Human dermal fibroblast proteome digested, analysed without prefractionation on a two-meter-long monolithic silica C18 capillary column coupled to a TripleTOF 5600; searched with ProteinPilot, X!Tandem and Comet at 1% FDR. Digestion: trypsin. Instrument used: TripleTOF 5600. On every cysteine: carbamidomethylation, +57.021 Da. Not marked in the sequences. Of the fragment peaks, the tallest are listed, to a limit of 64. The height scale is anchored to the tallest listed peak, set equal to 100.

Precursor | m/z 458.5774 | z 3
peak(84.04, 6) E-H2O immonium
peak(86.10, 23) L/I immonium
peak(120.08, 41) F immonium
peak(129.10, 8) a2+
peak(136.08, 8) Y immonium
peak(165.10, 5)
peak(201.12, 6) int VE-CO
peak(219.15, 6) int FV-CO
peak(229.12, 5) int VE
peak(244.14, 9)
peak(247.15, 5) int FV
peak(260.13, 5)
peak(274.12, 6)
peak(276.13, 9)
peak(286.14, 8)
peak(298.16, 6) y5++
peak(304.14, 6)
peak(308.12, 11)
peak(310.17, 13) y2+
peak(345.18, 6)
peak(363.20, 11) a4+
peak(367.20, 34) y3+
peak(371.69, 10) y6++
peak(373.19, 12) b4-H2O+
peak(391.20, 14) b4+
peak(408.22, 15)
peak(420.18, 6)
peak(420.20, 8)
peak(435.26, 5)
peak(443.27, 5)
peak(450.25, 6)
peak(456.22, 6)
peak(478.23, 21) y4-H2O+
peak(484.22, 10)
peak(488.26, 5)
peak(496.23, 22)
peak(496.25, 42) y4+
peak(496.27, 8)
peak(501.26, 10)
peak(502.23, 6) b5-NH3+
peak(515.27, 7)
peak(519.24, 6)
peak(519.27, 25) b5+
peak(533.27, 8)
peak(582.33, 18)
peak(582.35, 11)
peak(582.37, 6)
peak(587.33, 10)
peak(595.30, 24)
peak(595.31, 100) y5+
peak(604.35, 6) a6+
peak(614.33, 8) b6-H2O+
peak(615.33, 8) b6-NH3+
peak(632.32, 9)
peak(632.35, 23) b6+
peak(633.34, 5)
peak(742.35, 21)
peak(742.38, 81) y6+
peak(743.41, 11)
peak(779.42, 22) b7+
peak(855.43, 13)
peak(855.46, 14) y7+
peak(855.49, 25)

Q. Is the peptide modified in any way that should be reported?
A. None.

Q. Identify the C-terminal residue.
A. Lysine (K).

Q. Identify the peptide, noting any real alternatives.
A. VGSFQLFVEGYK
Reliability: 99%

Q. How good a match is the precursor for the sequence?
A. Against the calculated m/z of 458.5748, the error is +5.6 ppm.

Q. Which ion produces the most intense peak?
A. The ion y5+ accounts for m/z 595.31: the last 5 residues (VEGYK), charge 1+.

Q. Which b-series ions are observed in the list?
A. b4, b5, b6 and b7.